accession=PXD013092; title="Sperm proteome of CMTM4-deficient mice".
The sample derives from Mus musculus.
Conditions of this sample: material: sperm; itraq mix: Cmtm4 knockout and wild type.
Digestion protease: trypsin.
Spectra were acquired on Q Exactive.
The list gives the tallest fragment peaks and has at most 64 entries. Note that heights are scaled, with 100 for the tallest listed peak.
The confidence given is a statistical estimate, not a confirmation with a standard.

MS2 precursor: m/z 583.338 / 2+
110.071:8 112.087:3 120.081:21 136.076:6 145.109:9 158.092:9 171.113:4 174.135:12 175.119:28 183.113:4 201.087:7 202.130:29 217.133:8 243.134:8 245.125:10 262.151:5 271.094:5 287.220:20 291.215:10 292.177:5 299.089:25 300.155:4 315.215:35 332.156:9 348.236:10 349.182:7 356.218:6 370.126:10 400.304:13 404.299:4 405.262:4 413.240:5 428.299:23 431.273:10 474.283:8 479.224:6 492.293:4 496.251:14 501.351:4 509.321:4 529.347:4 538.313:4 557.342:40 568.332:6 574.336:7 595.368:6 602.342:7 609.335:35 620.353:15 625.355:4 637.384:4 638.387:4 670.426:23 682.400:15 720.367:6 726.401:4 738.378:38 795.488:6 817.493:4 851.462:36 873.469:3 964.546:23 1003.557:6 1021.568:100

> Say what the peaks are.
112.087 (imm R-NH3), 120.081 (imm F), 145.109 (whole tag), 158.092 (y1-NH3), 174.135 (a1), 175.119 (y1), 202.130 (b1), 243.134 (LE internal), 245.125 (y2-NH3), 262.151 (y2), 287.220 (a2), 315.215 (b2), 332.156 (y3-NH3), 349.182 (y3), 356.218 (LLE internal), 400.304 (a3), 428.299 (b3), 479.224 (y4-NH3), 496.251 (y4), 529.347 (a4), 557.342 (b4), 574.336 (precursor-H2O 2+), 609.335 (y5), 670.426 (b5), 720.367 (y6-H2O), 738.378 (y6), 817.493 (b6), 851.462 (y7), 964.546 (y8)

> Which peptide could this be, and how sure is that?
[iTRAQ4plex]-GLLELFSSR, probability 99%

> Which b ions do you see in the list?
b1, b2, b3, b4, b5 and b6.